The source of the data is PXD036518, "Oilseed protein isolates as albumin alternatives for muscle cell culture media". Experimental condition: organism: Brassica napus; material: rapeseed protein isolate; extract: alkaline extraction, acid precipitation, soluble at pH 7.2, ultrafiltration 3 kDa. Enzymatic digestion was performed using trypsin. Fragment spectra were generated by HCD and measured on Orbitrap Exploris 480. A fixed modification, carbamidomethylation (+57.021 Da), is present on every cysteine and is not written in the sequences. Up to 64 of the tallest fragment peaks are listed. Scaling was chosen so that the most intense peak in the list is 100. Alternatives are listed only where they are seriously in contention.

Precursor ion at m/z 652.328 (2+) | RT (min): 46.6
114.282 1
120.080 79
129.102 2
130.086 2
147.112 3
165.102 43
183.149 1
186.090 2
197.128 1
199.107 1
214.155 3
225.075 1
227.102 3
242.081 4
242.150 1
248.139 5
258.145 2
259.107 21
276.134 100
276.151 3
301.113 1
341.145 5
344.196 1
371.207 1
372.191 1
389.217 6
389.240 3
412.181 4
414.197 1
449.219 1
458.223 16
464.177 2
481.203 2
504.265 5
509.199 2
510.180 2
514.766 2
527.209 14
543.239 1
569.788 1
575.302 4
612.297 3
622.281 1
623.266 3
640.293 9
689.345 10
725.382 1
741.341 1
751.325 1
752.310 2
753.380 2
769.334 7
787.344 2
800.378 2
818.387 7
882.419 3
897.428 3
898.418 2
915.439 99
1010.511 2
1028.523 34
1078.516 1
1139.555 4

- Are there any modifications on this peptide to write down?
  No modification to report.

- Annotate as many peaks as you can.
  120.080: imm F
129.102: y1-H2O
130.086: y1-NH3
147.112: y1
199.107: PE-CO internal
214.155: QL-CO internal
227.102: PE internal
242.150: QL internal
248.139: a2
258.145: y2-H2O
259.107: b2-NH3
276.134: b2
301.113: NAD internal
341.145: PEN internal
371.207: b3-H2O
372.191: b3-NH3
389.217: b3
389.240: y3
412.181: PENA internal
414.197: NADL internal
449.219: y8-H2O++
458.223: y8++
504.265: y4
514.766: y9++
527.209: PENAD internal
569.788: y10-H2O++
575.302: y5
640.293: PENADL internal
689.345: y6
818.387: y7
897.428: y8-H2O
898.418: y8-NH3
915.439: y8

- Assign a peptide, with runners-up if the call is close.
  FQLPENADLEK
Confidence in the match: confident, 99%

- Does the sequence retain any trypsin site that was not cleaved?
  Zero missed sites.

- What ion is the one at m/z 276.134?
  It is b2 at m/z 276.134: the first 2 residues (FQ), charge 1+.

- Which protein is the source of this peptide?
  SHSP domain-containing protein (HID58_004256, A0ABQ8E583, Brassica napus), residues 111 to 121 (not unique: other genes encoding it, 5).